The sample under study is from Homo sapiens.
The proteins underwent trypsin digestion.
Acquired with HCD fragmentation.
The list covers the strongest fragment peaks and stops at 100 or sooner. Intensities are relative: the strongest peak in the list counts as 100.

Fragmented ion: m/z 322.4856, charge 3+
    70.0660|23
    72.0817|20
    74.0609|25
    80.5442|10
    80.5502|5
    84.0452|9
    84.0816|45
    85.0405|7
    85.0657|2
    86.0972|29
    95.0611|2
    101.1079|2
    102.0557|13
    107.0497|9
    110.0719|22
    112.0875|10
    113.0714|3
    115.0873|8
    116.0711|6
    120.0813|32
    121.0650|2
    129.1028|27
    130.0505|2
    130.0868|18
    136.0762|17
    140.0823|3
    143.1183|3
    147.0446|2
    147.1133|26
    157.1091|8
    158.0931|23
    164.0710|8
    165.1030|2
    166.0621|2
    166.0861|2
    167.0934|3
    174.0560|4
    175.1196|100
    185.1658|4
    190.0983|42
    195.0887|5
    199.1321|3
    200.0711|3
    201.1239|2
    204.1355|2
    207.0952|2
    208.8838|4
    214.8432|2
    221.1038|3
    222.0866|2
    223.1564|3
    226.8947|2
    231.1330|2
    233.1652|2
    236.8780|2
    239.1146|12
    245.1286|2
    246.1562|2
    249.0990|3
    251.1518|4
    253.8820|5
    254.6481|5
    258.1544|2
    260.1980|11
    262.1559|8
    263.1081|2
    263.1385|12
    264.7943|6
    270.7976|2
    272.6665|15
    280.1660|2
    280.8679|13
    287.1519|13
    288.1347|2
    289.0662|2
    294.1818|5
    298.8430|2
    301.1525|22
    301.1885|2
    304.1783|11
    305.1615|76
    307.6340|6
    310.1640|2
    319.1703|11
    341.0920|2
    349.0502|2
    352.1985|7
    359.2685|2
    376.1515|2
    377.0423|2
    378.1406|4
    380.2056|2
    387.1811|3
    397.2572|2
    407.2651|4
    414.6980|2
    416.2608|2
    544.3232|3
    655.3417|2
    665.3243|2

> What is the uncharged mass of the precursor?
Take the m/z, subtract 1.00728, multiply what remains by 3, and you get 964.435 Da.

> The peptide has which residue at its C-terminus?
K (lysine).

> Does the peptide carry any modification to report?
Yes, record oxidation on M1.

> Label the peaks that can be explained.
147.1133 (y_1 +K), 74.0609 (y_1(2+)), 260.1980 (y_2 +L), 397.2572 (y_3 +H), 199.1321 (y_3(2+)), 655.3417 (y_5 +EE), 129.1028 (y_1-H2O), 130.0868 (y_1-NH3), 254.6481 (y_4-H2O(2+)), 319.1703 (y_5-H2O(2+)), 376.1515 (b_3-CH4SO), 301.1525 (parent-CH4SO(3+)), 84.0452 (immonium E-H2O), 84.0816 (immonium K-NH3), 86.0972 (immonium L/I), 101.1079 (immonium K), 102.0557 (immonium E), 110.0719 (immonium H), 136.0762 (immonium Y)

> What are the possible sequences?
M[Oxidation]YEEHLK
Estimated probability: 90%